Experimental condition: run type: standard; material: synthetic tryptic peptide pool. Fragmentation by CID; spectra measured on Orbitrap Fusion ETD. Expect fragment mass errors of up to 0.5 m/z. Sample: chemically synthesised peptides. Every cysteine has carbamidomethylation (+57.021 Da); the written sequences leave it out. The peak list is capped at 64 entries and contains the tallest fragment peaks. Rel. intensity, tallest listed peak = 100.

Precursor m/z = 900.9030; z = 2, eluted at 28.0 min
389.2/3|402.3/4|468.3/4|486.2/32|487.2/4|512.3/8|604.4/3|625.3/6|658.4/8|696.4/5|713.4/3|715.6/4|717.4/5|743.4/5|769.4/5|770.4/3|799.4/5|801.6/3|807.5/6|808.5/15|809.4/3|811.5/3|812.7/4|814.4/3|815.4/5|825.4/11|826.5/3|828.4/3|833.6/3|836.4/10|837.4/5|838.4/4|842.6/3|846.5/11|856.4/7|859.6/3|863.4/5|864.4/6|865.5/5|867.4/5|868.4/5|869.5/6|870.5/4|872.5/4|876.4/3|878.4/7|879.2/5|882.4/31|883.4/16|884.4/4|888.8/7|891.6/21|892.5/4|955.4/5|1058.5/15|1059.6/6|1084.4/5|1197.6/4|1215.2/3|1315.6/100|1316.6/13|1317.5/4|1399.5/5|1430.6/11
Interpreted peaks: y3 (402.3); y5 (604.4); y6 (717.4); y7 (846.5); y9 (1058.5); y11 (1315.6); y11²⁺ (658.4); y12 (1430.6); b5 (486.2); b7 (743.4); b9 (955.4); b10 (1084.4); b11 (1197.6); b13 (1399.5); y7-H2O (828.4); b5-H2O (468.3); p-H2O²⁺ (891.6); b5 isotope (487.2); y9 isotope (1059.6); y11 isotope (1316.6)
Match: PSSVDPCPDEISDVQR
Estimated probability: 0.99
Chemical formula: C73H117N21O30S | Monoisotopic mass: 1799.7996 Da | Bonds covered: 7 of 15 | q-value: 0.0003 | Specificity: one end was not made by the enzyme